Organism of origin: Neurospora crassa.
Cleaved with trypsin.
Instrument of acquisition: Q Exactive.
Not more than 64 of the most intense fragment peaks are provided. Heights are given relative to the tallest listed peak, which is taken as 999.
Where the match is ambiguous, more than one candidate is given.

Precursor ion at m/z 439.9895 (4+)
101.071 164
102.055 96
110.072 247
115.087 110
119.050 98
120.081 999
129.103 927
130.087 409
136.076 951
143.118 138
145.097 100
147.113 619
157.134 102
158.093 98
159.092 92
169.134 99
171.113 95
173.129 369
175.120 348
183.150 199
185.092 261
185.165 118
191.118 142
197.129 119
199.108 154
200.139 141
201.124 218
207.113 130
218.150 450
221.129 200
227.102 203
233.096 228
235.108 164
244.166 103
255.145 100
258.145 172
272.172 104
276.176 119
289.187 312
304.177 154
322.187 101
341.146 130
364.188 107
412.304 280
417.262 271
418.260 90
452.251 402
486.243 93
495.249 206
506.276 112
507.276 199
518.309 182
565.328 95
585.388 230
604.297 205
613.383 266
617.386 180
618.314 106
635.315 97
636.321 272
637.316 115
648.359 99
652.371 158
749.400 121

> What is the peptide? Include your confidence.
RFKFPENSVSLYAAK, probability 99%

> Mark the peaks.
| m/z | ion |
|---|---|
| 147.113 | y1 +K |
| 218.150 | y2 +A |
| 289.187 | y3 +A |
| 145.097 | y3^2 |
| 452.251 | y4 +Y |
| 652.371 | y6 +SL |
| 304.177 | b2 +RF |
| 129.103 | y1-18 |
| 130.087 | y1-17 |
| 200.139 | y2-18 |
| 201.124 | y2-17 |
| 495.249 | b8-17^2 |
| 341.146 | int PEN |
| 364.188 | int SLY |
| 102.055 | imm. E |
| 120.081 | imm. F |
| 136.076 | imm. Y |

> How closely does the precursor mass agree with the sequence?
Expected m/z 439.9900; deviation -1.1 ppm.